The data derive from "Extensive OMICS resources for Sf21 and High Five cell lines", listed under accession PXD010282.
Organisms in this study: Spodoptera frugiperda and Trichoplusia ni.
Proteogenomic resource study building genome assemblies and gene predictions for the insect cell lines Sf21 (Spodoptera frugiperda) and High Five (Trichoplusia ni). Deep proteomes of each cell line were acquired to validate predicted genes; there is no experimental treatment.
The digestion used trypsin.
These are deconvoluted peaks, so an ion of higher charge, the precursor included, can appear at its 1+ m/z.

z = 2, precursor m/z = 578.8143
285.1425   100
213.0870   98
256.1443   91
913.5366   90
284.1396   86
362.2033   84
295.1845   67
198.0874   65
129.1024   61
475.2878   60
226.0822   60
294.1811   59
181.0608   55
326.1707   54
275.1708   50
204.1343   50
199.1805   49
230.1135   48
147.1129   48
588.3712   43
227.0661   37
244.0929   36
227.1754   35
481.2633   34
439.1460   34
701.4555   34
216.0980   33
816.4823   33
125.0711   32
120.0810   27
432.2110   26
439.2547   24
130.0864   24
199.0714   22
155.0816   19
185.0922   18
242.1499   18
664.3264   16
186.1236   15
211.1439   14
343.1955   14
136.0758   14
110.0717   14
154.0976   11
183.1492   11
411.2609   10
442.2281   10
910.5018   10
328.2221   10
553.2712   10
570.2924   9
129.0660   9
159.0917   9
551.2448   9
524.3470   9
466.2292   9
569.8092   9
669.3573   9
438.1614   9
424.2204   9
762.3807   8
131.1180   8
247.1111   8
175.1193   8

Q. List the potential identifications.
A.
* QDPDLLLSAGK	0.99

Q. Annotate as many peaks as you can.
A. 147.1129 y1; 204.1343 y2; 275.1708 y3; 362.2033 y4; 475.2878 y5; 588.3712 y6; 701.4555 y7; 816.4823 y8; 913.5366 y9; 244.0929 b2; 129.1024 y1-18; 130.0864 y1-17; 186.1236 y2-18; 226.0822 b2-18; 227.0661 b2-17; 438.1614 b4-18; 439.1460 b4-17; 551.2448 b5-18; 664.3264 b6-18; 216.0980 a2; 569.8092 parent-18(2+); 326.1707 PDL internal; 439.2547 PDLL internal